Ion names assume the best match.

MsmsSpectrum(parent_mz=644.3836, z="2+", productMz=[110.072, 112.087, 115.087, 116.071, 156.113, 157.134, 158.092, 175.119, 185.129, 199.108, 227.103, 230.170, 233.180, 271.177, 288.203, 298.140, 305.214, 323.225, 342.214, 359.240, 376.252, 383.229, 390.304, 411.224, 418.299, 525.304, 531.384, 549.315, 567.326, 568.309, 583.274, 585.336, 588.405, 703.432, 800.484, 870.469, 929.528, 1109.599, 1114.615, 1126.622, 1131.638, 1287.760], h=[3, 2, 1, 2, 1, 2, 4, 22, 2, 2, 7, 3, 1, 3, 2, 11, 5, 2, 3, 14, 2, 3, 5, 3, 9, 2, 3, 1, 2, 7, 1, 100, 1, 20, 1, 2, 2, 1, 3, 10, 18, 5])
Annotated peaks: {"Imm-R-NH3": 112.087, "int(AL-CO)": 157.134, "y1-NH3": 158.092, "y1": 175.119, "int(AL)": 185.129, "int(PE-CO)": 199.108, "int(PE)": 227.103, "y2-NH3": 271.177, "y2": 288.203, "int(PEA)": 298.140, "cleaved tag": 305.214, "y3-NH3": 342.214, "y3": 359.240, "a1": 390.304, "int(PEAL)": 411.224, "b1": 418.299, "b2": 531.384, "y5-H2O": 567.326, "y5-NH3": 568.309, "y5": 585.336, "b3": 588.405, "b4": 703.432, "b5": 800.484, "y8": 870.469, "b6": 929.528, "precursor": 1287.760}
Match: [TMTpro]-ILGDPEALR (confidence 0.99)
Chemical formula: C51[13C]7H99N13[15N]2O17; Calculated mass: 1286.7519 Da; Precursor mass error: +0.6 ppm; Intensity explained: 82%; Backbone bonds with an ion: 8 of 8; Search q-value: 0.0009; Order taken from the database: none

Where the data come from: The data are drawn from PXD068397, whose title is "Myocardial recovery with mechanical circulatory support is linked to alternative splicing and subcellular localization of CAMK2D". The sample originates from Homo sapiens. The digestion used trypsin. Source instrument: Q Exactive HF-X. Fragments with a clear isotope pattern were recalculated as singly charged ions.